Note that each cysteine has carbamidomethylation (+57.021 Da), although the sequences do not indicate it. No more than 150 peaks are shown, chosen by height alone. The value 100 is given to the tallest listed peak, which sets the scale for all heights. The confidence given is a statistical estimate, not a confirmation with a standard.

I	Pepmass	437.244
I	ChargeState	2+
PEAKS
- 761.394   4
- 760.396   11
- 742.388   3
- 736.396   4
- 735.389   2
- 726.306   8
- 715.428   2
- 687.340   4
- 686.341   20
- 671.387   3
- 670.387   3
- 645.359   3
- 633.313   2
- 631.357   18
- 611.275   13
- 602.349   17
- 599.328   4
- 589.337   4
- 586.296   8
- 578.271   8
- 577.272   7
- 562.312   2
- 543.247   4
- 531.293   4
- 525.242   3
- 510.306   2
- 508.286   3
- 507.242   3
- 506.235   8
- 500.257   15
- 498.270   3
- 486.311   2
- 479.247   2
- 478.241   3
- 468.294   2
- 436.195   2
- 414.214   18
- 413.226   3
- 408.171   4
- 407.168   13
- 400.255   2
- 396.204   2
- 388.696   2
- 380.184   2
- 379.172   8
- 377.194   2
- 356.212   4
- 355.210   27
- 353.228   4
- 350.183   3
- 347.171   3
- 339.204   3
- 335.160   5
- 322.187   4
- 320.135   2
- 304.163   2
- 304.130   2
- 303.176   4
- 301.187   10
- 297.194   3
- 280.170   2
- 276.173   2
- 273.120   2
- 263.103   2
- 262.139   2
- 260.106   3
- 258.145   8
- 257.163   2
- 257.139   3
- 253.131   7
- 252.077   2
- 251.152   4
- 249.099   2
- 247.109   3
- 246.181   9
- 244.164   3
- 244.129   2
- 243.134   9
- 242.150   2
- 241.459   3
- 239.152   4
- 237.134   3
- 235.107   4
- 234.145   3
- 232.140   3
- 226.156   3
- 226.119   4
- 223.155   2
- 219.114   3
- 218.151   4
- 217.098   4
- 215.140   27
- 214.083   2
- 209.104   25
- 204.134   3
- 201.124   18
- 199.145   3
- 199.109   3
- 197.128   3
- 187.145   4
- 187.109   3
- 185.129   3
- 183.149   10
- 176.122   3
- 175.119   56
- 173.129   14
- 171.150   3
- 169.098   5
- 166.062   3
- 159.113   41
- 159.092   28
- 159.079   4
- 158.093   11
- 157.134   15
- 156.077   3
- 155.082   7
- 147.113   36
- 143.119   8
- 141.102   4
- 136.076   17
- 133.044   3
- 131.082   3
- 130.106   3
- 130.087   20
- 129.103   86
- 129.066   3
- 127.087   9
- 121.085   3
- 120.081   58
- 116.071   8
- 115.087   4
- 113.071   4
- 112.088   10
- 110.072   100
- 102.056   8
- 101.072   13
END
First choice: IEYIHAK
Assignment confidence: confident
Molecular formula: C41H64N10O11
Theoretical neutral mass: 872.4756 Da
Share of listed intensity explained: 37%
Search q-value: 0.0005
Organism: Neurospora crassa
Neutral mass: 872.473 Da
Assigned peaks: {"110.072": "H immonium", "129.103": "y1-H2O+", "147.113": "y1+", "215.140": "a2+", "355.210": "y3+", "130.087": "y1-NH3+", "631.357": "y5+", "414.214": "internal YIH", "201.124": "y2-NH3+", "136.076": "Y immonium", "760.396": "y6+", "243.134": "b2+", "102.056": "E immonium", "218.151": "y2+", "356.212": "y3+ 13C", "761.394": "y6+ 13C", "322.187": "internal IHA", "130.106": "y1-H2O+ 13C", "742.388": "y6-H2O+", "468.294": "y4+"}

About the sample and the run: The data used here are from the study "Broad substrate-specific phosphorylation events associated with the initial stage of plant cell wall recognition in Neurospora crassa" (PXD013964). Derived from Neurospora crassa. The sample: strain: FGSC 2489; genotype: wild type; medium: Vogel's salts, pre-grown on 2% sucrose; treatment: D-xylose; dose: 2 mM; time: 2 minute. The sample was digested using trypsin. The mass spectrometer was Q Exactive.